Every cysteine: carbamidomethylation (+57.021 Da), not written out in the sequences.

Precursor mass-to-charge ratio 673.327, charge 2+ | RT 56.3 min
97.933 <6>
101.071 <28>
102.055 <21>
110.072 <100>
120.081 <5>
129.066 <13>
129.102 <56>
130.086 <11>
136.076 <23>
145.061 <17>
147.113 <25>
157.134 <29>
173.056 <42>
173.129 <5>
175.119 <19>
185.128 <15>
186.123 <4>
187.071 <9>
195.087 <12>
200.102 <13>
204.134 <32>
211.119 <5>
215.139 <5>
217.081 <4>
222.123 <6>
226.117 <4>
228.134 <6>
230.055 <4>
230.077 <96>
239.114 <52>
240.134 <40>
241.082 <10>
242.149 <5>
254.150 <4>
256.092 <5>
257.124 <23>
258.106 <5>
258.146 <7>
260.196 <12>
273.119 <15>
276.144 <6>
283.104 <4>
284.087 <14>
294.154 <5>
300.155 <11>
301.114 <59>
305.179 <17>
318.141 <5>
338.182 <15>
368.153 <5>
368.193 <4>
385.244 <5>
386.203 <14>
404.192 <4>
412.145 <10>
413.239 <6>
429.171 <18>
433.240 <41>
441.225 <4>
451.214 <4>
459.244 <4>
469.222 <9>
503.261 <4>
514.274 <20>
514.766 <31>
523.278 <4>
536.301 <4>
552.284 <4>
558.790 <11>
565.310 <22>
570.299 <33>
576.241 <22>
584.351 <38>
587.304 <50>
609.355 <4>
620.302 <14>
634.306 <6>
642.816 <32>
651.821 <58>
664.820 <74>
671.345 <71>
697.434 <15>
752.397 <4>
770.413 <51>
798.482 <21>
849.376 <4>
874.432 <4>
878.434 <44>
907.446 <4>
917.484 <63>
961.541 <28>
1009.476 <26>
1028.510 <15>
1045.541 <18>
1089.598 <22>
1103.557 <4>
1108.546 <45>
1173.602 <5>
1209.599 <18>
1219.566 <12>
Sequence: (+43.01)-EGAQFVTHGATGK, 0.90
PTMs: carbamylation on the N-terminus
Elemental formula: C57H88N18O20
Theoretical neutral mass: 1344.6422 Da
Matched intensity: 62%
Cleavages seen: 11 of 12
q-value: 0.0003
From protein: Argininosuccinate synthase (NEMVEDRAFT_v1g173898, A7SSL8)
Protein positions: 112-124
Taxon: Nematostella vectensis
Observed mass: 1344.639 Da
Interpreted peaks:
101.071	imm. Q
102.055	imm. E
110.072	imm. H
120.081	imm. F
129.066	GA internal
129.102	y1-H2O
130.086	y1-NH3
145.061	a1
147.113	y1
173.056	b1
186.123	y2-H2O
195.087	HG internal
200.102	AQ internal
204.134	y2
211.119	TH-CO internal
230.077	b2
239.114	TH internal
257.124	GAQ internal
273.119	a3
283.104	b3-H2O
301.114	b3
305.179	y3
338.182	VTH internal
404.192	GAQF internal
412.145	b4-NH3
429.171	b4
433.240	y5
459.244	y9++
514.274	y10-H2O++
514.766	y10-NH3++
523.278	y10++
552.284	y6-H2O
558.790	y11++
570.299	y6
576.241	b5
587.304	y12++
664.820	p-NH3++
671.345	y7
752.397	y8-H2O
770.413	y8
917.484	y9
1028.510	y10-NH3
1045.541	y10
1173.602	y12

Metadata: The sample was taken from Nematostella vectensis. For digestion, trypsin was used. Data were collected with HCD fragmentation on Q Exactive.